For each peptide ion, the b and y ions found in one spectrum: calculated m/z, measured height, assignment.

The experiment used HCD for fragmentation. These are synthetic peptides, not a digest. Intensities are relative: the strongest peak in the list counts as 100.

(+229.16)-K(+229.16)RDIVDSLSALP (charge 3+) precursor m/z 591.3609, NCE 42
116.071 88 y1
229.155 6 y2
294.218 3 b1++
372.268 3 b2++
429.782 32 b3++
535.858 9 b5++
593.371 100 b6++
636.887 45 b7++
693.429 29 b8++
736.945 49 b9++
772.464 13 b10++

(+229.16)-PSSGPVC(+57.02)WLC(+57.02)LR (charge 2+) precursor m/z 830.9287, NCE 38
175.119 100 y1
288.203 26 y2
327.223 3 b1
414.255 49 b2
448.234 21 y3
501.287 41 b3
558.308 47 b4
561.318 11 y4
655.361 6 b5
747.397 16 y5
754.430 63 b6
907.428 18 y6
914.460 80 b7
1006.496 3 y7
1100.540 33 b8
1103.549 26 y8
1160.570 32 y9
1213.624 18 b9
1247.602 24 y10
1334.634 22 y11
1373.654 9 b10
1486.738 20 b11

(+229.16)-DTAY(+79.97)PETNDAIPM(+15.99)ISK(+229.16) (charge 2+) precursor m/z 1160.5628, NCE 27
345.197 18 b1
376.276 12 y1
446.245 11 b2
463.308 13 y2
517.282 10 b3
576.392 5 y3
760.312 49 b4
820.480 100 y5
933.564 6 y6
986.407 4 b6
1004.601 22 y7
1201.498 3 b8
1233.671 3 y9
1316.525 22 b9
1334.719 3 y10
1387.562 6 b10
1500.646 61 b11
1560.814 18 y12

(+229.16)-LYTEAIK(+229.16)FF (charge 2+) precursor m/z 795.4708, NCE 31
343.254 60 b1
506.318 35 b2
607.365 16 b3
639.397 100 b7++
670.413 39 y3
712.931 76 b8++
736.408 34 b4
783.497 20 y4
807.445 42 b5
854.534 31 y5
920.529 33 b6
983.576 17 y6
1084.624 33 y7
1247.687 54 y8

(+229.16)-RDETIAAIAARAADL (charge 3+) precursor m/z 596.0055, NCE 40
132.102 9 y1
193.639 4 b1++
247.129 11 y2
251.153 42 b2++
315.674 54 b3++
318.166 1 y3
344.193 16 y7++
366.198 51 b4++
386.271 4 b1
400.735 12 y8++
422.740 43 b5++
436.253 5 y9++
458.258 84 b6++
471.772 3 y10++
493.777 80 b7++
501.298 7 b2
545.304 5 y5
550.319 33 b8++
585.838 29 b9++
616.341 24 y6
621.356 7 b10++
630.341 9 b3
687.378 100 y7
731.389 16 b4
800.462 35 y8
827.957 2 b14++
844.473 9 b5
871.500 38 y9
915.510 16 b6
942.537 38 y10
986.547 20 b7
1055.621 5 y11
1099.631 3 b8
1156.668 4 y12
1170.668 2 b9

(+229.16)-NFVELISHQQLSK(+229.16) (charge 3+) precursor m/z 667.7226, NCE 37
344.213 9 b1
376.276 32 y1
463.308 63 y2
485.288 12 y6++
491.282 14 b2
528.804 7 y7++
576.392 44 y3
585.329 7 b8++
590.350 21 b3
641.888 4 y9++
649.359 28 b9++
704.450 53 y4
713.388 14 b10++
719.393 68 b4
755.943 4 y11++
769.930 2 b11++
813.446 2 b12++
832.477 100 b5
945.561 37 b6
969.568 9 y6
1032.593 39 b7
1056.600 11 y7
1169.652 4 b8

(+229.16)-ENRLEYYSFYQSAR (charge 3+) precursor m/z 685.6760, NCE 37
175.119 79 y1
246.156 11 y2
315.182 37 b3++
333.188 16 y3
359.213 24 b1
371.724 8 b4++
436.245 55 b5++
461.247 26 y4
473.256 5 b2
517.777 18 b6++
599.309 18 b7++
624.310 45 y5
642.825 66 b8++
716.359 84 b9++
771.378 42 y6
791.886 5 y12++
797.891 47 b10++
848.908 50 y13++
858.410 100 y7
861.920 42 b11++
871.484 8 b5
905.436 16 b12++
940.954 21 b13++
1021.474 58 y8
1034.547 5 b6
1184.537 53 y9
1197.610 5 b7
1284.642 8 b8
1313.580 18 y10
1426.664 16 y11
1431.711 8 b9
1594.774 5 b10

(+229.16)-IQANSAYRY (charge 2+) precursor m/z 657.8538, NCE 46
338.182 22 y2
343.254 77 b1
471.313 100 b2
501.246 7 y3
542.350 59 b3
572.283 9 y4
656.393 68 b4
659.315 8 y5
743.425 48 b5
773.358 3 y6
814.462 15 b6
844.395 7 y7
972.453 9 y8
977.525 9 b7

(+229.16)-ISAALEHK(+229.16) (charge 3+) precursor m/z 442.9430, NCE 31
257.171 93 y2++
321.692 12 y3++
343.254 11 b1
376.276 82 y1
378.234 7 y4++
413.753 3 y5++
430.286 8 b2
449.271 1 y6++
476.277 10 b7++
492.787 6 y7++
501.323 31 b3
513.335 66 y2
572.361 100 b4
642.377 22 y3
685.445 42 b5
755.461 3 y4
814.487 36 b6

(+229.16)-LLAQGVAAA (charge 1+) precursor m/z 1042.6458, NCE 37
343.254 100 b1
456.338 82 b2
527.375 54 b3
655.434 35 b4
712.456 51 b5
811.524 20 b6
882.561 12 b7
953.598 3 b8

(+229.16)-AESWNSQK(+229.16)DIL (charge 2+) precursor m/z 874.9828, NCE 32
301.207 15 b1
430.250 22 b2
517.282 11 b3
695.380 14 b8++
703.361 6 b4
717.471 7 y4
752.893 100 b9++
809.435 26 b10++
817.404 8 b5
845.529 3 y5
904.436 3 b6
932.561 6 y6
1032.495 3 b7
1046.604 6 y7
1232.684 3 y8
1319.716 4 y9
1448.758 2 y10

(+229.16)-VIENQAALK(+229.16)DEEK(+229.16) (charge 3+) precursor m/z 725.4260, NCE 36
329.239 100 b1
376.276 40 y1
442.323 42 b2
505.318 25 y2
553.827 16 y5++
571.365 42 b3
610.369 20 y6++
634.361 60 y3
645.887 20 y7++
681.406 18 y8++
685.408 24 b4
713.445 18 b9++
745.435 9 y9++
749.388 44 y4
770.959 38 b10++
802.456 27 y10++
813.467 29 b5
835.480 13 b11++
866.978 27 y11++
884.504 27 b6
900.001 15 b12++
923.520 55 y12++
955.541 25 b7
1068.625 13 b8
1106.646 16 y5
1219.730 11 y6
1290.767 13 y7
1361.804 7 y8

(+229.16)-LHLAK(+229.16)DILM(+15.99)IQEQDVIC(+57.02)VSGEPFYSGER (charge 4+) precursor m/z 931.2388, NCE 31
175.119 6 y1
343.254 3 b1
361.183 4 y3
379.578 1 b6+++
428.203 16 y7++
448.215 10 y4
480.313 3 b2
503.979 7 b9+++
511.350 3 b5++
541.674 4 b10+++
568.863 11 b6++
584.360 10 b11+++
593.397 1 b3
611.278 11 y5
614.286 1 y11++
625.405 10 b7++
627.374 9 b12+++
670.060 7 b13+++
681.947 16 b8++
694.301 1 y12++
708.403 100 b14+++
741.425 33 b15+++
755.465 23 b9++
758.347 4 y6
779.120 9 b16+++
812.007 23 b10++
832.464 4 b17+++
855.400 80 y7
876.036 17 b11++
913.504 3 b20+++
940.558 16 b12++
984.442 11 y8
986.441 1 y17++
1004.587 10 b13++
1041.464 46 y9
1062.100 43 b14++
1111.635 33 b15++
1128.496 74 y10
1168.177 21 b16++
1227.564 27 y11
1248.192 3 b17++
1387.595 29 y12
1500.679 10 y13

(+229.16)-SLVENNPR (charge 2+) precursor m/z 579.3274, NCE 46
175.119 62 y1
272.172 76 y2
317.202 74 b1
386.215 9 y3
430.286 100 b2
500.258 50 y4
529.355 76 b3
629.300 11 y5
658.397 70 b4
728.369 15 y6
772.440 36 b5
841.453 26 y7
886.483 7 b6